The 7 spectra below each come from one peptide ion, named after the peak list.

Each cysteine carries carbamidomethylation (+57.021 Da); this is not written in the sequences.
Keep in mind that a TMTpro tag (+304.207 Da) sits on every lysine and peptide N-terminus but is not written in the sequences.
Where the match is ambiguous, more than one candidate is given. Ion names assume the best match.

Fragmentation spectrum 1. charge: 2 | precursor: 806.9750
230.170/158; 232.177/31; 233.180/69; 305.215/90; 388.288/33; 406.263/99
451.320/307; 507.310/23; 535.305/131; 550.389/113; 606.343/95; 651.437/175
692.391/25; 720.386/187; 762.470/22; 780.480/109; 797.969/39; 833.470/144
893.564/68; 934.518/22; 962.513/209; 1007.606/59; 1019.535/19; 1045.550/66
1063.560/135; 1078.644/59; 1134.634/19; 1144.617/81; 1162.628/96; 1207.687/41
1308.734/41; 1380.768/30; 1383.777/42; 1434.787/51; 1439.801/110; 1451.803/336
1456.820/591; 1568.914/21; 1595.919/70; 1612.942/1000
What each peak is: 451.320 is y1, 550.389 is y2, 651.437 is y3, 780.480 is y4, 893.564 is y5, 1007.606 is y6, 1078.644 is y7, 1207.687 is y8, 406.263 is b1, 535.305 is b2, 606.343 is b3, 720.386 is b4, 833.470 is b5, 962.513 is b6, 1063.560 is b7, 1162.628 is b8, 762.470 is y4-H2O, 1045.550 is b7-H2O, 1144.617 is b8-H2O, 507.310 is a2, 692.391 is a4, 934.518 is a6, 1134.634 is a8, 797.969 is precursor-H2O^2, 1612.942 is precursor, 305.215 is cleaved tag
Proposed sequence: TEANLETVK - secure
Formula: C58[13C]14H123N13[15N]4O23 | Precursor error: +1.6 ppm | Cleavages seen: 8 of 8

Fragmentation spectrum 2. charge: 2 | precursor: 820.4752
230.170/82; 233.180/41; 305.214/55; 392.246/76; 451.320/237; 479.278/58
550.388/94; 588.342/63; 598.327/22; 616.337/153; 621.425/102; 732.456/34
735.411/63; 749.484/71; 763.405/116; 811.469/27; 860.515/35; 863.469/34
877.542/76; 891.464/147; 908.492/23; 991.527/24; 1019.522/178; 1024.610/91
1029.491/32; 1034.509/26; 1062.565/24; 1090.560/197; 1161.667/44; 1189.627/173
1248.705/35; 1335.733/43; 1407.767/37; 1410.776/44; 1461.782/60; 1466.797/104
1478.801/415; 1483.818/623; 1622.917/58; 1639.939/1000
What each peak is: 451.320 is y1, 550.388 is y2, 621.425 is y3, 749.484 is y4, 877.542 is y5, 1024.610 is y6, 1161.667 is y7, 1248.705 is y8, 392.246 is b1, 479.278 is b2, 616.337 is b3, 763.405 is b4, 891.464 is b5, 1019.522 is b6, 1090.560 is b7, 1189.627 is b8, 732.456 is y4-NH3, 860.515 is y5-NH3, 598.327 is b3-H2O, 588.342 is a3, 735.411 is a4, 863.469 is a5, 991.527 is a6, 1062.565 is a7, 811.469 is precursor-H2O^2, 1639.939 is precursor, 305.214 is cleaved tag
Proposed sequence: SSHFQQAVK - secure
Formula: C61[13C]14H120N16[15N]4O20 | Precursor error: +1.2 ppm | Cleavages seen: 8 of 8

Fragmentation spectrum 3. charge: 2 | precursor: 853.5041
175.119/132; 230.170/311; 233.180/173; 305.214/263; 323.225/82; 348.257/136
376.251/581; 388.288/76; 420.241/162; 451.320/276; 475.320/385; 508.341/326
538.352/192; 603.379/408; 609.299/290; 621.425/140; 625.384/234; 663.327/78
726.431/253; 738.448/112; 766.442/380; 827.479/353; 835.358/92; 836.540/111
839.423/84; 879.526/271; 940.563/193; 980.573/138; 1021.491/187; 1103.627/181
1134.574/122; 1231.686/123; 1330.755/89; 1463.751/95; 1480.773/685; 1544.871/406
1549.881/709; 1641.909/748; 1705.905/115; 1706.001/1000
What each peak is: 451.320 is y1, 538.352 is y2, 625.384 is y3, 726.431 is y4, 827.479 is y5, 940.563 is y6, 1103.627 is y7, 1231.686 is y8, 1330.755 is y9, 376.251 is b1, 475.320 is b2, 603.379 is b3, 766.442 is b4, 879.526 is b5, 980.573 is b6, 348.257 is a1, 738.448 is a4, 1706.001 is precursor, 305.214 is cleaved tag
Proposed sequence: AVQYLTTSSK - secure
Formula: C64[13C]14H130N14[15N]4O23 | Precursor error: +1.7 ppm | Cleavages seen: 9 of 9

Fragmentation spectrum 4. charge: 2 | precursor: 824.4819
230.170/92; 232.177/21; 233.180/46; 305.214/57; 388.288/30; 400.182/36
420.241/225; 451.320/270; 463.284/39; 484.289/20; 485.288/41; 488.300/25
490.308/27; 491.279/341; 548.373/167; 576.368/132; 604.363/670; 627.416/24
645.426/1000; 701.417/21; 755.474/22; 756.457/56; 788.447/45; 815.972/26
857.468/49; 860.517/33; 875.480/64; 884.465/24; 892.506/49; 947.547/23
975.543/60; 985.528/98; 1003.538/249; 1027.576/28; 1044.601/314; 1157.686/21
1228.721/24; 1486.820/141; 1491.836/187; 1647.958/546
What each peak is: 451.320 is y1, 548.373 is y2, 645.426 is y3, 860.517 is y5, 947.547 is y6, 1044.601 is y7, 1157.686 is y8, 1228.721 is y9, 420.241 is b1, 491.279 is b2, 604.363 is b3, 701.417 is b4, 788.447 is b5, 875.480 is b6, 1003.538 is b7, 627.416 is y3-H2O, 755.474 is y4-H2O, 756.457 is y4-NH3, 1027.576 is y7-NH3, 857.468 is b6-H2O, 985.528 is b7-H2O, 463.284 is a2, 576.368 is a3, 975.543 is a7, 815.972 is precursor-NH3^2, 1647.958 is precursor, 400.182 is internal-PSSQ, 305.214 is cleaved tag
Proposed sequence: DALPSSQPPK - secure
Formula: C61[13C]14H124N14[15N]4O22 | Precursor error: +0.2 ppm | Cleavages seen: 9 of 9

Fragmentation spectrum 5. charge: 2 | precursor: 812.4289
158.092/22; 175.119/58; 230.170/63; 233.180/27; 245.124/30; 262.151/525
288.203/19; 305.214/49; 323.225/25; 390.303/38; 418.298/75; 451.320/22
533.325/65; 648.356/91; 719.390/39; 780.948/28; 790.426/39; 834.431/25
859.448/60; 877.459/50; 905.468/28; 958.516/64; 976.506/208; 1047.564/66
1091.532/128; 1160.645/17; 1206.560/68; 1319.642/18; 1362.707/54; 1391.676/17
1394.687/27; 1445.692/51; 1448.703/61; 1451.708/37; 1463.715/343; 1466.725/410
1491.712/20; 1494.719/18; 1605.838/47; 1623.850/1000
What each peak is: 175.119 is y1, 262.151 is y2, 834.431 is y8, 905.468 is y9, 976.506 is y10, 1091.532 is y11, 1206.560 is y12, 418.298 is b1, 533.325 is b2, 648.356 is b3, 719.390 is b4, 790.426 is b5, 877.459 is b6, 1047.564 is b8, 1160.645 is b9, 1362.707 is b11, 158.092 is y1-NH3, 245.124 is y2-NH3, 859.448 is b6-H2O, 958.516 is b7-H2O, 390.303 is a1, 1623.850 is precursor, 305.214 is cleaved tag
Proposed sequence: LDDAASVALSDSR - secure
Formula: C61[13C]7H115N17[15N]2O26 | Precursor error: -0.2 ppm | Cleavages seen: 10 of 12

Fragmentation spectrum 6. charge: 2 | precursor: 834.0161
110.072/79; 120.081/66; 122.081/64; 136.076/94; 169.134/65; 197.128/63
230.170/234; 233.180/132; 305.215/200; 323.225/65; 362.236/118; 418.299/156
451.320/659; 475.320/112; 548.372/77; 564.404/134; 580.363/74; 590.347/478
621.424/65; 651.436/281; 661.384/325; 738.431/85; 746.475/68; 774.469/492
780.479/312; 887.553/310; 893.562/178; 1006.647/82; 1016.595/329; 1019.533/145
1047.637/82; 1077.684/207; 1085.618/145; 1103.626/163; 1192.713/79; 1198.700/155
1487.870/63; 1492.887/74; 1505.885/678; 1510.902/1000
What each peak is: 451.320 is y1, 564.404 is y2, 651.436 is y3, 780.479 is y4, 893.562 is y5, 1006.647 is y6, 1077.684 is y7, 1192.713 is y8, 362.236 is b1, 475.320 is b2, 590.347 is b3, 661.384 is b4, 774.469 is b5, 887.553 is b6, 1016.595 is b7, 1103.626 is b8, 1085.618 is b8-H2O, 1198.700 is b9-H2O, 746.475 is a5, 305.215 is cleaved tag
Proposed sequence: GLDALIESIK - secure
Formula: C63[13C]14H133N13[15N]4O22 | Precursor error: +0.9 ppm | Cleavages seen: 9 of 9

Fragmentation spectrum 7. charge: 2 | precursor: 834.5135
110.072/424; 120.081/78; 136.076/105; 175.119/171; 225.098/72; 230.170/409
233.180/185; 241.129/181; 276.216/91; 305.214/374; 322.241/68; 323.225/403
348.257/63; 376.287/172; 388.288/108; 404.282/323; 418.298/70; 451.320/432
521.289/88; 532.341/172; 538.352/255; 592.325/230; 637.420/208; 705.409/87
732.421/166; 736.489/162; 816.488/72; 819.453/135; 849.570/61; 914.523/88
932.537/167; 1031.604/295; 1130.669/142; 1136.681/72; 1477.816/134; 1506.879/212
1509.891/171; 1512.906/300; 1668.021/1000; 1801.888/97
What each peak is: 451.320 is y1, 538.352 is y2, 637.420 is y3, 736.489 is y4, 849.570 is y5, 1136.681 is y8, 404.282 is b1, 532.341 is b2, 732.421 is b4, 819.453 is b5, 932.537 is b6, 1031.604 is b7, 1130.669 is b8, 914.523 is b6-H2O, 376.287 is a1, 1668.021 is precursor, 305.214 is cleaved tag
Proposed sequence: VQAESIVVSK - secure
Formula: C62[13C]14H132N14[15N]4O22 | Precursor error: +0.6 ppm | Cleavages seen: 8 of 9

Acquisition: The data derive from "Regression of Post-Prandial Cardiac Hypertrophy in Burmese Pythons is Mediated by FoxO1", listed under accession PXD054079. The sample was sourced from Python bivittatus. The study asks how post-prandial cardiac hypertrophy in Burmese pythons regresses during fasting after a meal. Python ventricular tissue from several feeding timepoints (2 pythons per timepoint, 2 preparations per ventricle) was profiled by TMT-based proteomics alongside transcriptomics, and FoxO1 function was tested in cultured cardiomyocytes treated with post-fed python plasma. Enzyme: trypsin. Instrument used: Q Exactive HF-X. Charge deconvolution was applied to those fragments whose charge was readable.